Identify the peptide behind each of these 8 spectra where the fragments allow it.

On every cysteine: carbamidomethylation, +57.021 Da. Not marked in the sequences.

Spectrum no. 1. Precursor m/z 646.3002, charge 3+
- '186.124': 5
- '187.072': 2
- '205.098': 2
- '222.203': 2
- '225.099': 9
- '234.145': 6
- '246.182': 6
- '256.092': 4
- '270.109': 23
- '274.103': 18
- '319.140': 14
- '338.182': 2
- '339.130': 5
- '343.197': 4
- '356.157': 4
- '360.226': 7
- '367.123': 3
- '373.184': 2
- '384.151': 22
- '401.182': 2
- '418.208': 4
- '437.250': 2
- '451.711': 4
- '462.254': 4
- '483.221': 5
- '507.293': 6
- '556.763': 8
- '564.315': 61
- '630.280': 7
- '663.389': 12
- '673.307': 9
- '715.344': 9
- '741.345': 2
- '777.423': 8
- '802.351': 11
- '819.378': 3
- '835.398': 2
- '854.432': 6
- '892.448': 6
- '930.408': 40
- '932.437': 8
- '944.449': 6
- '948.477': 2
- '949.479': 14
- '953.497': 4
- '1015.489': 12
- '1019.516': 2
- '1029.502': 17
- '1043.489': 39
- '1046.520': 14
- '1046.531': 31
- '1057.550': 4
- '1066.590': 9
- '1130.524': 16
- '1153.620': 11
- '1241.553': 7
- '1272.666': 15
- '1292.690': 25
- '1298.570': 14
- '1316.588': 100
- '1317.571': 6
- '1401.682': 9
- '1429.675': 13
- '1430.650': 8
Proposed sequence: unassigned

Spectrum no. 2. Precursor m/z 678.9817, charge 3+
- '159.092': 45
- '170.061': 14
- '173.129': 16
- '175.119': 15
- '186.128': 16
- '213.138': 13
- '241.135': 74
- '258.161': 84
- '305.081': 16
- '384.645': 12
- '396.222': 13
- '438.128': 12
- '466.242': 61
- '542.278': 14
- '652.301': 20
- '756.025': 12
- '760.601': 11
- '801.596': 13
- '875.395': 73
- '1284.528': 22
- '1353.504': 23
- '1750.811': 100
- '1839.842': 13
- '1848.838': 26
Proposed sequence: not identified

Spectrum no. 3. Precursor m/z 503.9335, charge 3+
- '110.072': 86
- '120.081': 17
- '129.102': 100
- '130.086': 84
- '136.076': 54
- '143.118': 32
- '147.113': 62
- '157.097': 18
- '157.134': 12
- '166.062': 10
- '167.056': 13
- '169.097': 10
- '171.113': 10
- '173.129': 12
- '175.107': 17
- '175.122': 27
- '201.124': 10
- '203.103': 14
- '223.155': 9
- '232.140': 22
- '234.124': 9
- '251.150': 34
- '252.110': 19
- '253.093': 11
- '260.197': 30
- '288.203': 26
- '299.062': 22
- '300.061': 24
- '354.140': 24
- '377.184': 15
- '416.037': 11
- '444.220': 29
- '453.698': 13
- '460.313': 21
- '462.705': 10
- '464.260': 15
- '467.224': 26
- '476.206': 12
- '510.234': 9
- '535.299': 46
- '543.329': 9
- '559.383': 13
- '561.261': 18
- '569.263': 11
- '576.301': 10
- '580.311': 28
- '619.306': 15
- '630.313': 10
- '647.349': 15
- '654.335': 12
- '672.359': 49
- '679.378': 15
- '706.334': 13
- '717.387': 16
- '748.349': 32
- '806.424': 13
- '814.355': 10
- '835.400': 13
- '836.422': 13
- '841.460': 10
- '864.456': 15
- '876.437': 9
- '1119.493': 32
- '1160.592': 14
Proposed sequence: unidentified

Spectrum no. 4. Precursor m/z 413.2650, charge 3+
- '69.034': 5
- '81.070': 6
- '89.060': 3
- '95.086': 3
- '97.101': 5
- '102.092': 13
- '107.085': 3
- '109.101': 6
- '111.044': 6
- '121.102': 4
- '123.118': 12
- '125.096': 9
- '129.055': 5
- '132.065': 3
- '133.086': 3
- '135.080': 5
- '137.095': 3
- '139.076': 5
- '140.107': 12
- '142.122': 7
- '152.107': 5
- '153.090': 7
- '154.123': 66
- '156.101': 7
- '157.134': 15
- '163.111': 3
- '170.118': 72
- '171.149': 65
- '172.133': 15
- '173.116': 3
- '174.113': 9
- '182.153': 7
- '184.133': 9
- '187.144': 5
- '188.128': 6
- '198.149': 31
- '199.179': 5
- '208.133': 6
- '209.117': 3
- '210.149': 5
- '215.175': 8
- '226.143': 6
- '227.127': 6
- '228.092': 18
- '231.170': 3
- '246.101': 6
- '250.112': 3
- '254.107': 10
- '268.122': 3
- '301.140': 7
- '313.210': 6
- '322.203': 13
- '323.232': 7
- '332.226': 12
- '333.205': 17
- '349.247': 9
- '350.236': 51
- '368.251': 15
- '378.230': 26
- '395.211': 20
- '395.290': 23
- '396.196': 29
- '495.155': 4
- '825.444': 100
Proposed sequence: unassigned

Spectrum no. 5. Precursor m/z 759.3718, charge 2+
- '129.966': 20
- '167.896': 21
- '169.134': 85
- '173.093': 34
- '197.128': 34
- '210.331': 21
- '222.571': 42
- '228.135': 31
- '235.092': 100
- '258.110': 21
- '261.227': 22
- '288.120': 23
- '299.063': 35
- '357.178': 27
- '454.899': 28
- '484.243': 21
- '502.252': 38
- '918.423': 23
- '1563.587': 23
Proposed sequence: no confident match

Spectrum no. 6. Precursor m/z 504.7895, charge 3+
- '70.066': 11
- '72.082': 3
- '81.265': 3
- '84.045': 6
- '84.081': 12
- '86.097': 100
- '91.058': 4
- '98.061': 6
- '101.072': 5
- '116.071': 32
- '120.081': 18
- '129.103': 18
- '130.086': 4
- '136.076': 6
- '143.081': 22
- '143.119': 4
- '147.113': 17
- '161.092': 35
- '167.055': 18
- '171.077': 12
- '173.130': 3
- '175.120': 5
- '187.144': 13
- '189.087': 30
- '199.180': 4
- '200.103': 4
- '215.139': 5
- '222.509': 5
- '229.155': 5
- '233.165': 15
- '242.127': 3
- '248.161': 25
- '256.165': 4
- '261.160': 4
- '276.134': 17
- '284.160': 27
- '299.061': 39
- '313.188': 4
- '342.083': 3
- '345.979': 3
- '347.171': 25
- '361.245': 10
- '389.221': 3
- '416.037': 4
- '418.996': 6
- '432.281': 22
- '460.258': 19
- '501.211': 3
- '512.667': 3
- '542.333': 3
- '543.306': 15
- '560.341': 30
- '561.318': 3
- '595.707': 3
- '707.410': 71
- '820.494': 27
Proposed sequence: not identified

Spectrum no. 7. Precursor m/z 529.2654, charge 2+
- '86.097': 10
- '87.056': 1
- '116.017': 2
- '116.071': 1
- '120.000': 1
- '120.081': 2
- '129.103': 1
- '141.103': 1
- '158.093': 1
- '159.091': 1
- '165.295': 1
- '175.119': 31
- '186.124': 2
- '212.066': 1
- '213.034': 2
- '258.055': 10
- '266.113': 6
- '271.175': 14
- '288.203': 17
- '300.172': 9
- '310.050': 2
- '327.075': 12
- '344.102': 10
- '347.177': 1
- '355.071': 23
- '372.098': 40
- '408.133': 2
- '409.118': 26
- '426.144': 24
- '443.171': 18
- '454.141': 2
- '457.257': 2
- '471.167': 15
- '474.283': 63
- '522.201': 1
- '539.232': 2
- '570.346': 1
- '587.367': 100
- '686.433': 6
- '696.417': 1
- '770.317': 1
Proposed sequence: not identified

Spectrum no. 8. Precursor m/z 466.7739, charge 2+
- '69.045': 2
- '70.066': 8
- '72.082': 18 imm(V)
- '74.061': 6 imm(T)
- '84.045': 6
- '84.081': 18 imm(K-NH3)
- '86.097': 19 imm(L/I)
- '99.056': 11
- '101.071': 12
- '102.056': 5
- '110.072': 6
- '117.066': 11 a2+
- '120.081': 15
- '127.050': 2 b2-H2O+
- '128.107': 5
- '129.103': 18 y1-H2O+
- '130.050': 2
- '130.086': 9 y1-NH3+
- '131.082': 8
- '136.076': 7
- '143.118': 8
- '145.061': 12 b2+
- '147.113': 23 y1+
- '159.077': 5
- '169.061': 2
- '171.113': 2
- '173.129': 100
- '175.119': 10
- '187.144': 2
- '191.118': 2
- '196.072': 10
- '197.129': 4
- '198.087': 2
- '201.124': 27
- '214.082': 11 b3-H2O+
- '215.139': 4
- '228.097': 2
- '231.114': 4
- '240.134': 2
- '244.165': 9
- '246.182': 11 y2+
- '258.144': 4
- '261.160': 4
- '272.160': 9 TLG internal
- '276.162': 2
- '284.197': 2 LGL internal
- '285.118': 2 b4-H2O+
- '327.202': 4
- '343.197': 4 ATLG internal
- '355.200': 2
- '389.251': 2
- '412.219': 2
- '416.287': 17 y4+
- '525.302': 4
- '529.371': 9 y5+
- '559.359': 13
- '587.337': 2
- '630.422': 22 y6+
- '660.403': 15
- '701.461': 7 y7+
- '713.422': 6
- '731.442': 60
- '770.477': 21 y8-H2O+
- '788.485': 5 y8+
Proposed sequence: GSSATLGLVK (0.99)
Intensity explained: 39%
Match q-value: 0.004
Protein's organism: Verticillium dahliae

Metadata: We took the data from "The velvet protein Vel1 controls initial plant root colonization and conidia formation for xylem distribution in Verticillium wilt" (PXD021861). Species of origin: Verticillium dahliae JR2. Protein digestion was performed with trypsin. The experiment used Q Exactive HF as its mass spectrometer. The peak lists were processed by MaxQuant, which moves fragments of known charge to their 1+ m/z.